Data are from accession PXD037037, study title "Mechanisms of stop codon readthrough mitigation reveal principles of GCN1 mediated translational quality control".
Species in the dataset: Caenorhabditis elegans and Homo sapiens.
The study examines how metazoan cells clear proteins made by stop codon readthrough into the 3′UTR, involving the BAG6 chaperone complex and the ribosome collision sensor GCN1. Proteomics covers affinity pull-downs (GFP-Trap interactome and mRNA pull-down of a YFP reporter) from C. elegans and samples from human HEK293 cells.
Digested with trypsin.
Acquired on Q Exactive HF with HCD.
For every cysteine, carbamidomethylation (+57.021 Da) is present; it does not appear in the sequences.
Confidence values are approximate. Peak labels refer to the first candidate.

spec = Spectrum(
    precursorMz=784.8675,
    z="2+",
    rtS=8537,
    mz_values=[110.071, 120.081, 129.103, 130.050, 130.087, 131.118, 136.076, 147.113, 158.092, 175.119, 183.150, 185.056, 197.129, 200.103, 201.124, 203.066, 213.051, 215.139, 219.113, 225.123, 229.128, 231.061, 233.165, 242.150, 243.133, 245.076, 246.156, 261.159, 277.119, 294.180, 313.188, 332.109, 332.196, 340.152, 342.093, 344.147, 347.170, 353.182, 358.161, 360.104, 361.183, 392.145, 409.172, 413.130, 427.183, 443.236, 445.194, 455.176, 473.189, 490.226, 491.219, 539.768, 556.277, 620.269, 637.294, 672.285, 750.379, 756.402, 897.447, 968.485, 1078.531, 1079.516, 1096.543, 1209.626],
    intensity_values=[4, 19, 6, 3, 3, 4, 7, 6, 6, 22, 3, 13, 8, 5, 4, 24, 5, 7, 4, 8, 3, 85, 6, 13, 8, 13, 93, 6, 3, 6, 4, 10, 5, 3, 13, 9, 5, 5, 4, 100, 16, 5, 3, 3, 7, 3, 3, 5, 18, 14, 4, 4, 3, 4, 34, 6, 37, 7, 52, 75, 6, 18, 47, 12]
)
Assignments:
175.119 y1
246.156 y2
361.183 y3
490.226 y4
637.294 y5
750.379 y6
897.447 y7
968.485 y8
1096.543 y9
1209.626 y10
231.061 b2
360.104 b3
473.189 b4
672.285 b6
158.092 y1-NH3
229.128 y2-NH3
620.269 y5-NH3
1078.531 y9-H2O
539.768 y9-H2O++
213.051 b2-H2O
342.093 b3-H2O
455.176 b4-H2O
203.066 a2
332.109 a3
445.194 a4
200.103 internal-QA
215.139 internal-EL-CO
219.113 internal-AF
225.123 internal-EL-H2O
233.165 internal-FL-CO
242.150 internal-LQ
243.133 internal-EL
245.076 internal-DE
261.159 internal-FL
277.119 internal-FE
313.188 internal-LQA
332.196 internal-AFL
340.152 internal-DEL-H2O
347.170 internal-QAF
358.161 internal-DEL
392.145 internal-FED
120.081 imm(F)
Best match: DDELQAFLFEDAR 0.99
PTMs: none | Elemental formula: C69H101N17O25 | Calculated mass: 1567.7155 Da | Share of listed intensity explained: 86% | Cleavages seen: 11 of 12 | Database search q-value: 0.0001 | Protein's organism: Caenorhabditis elegans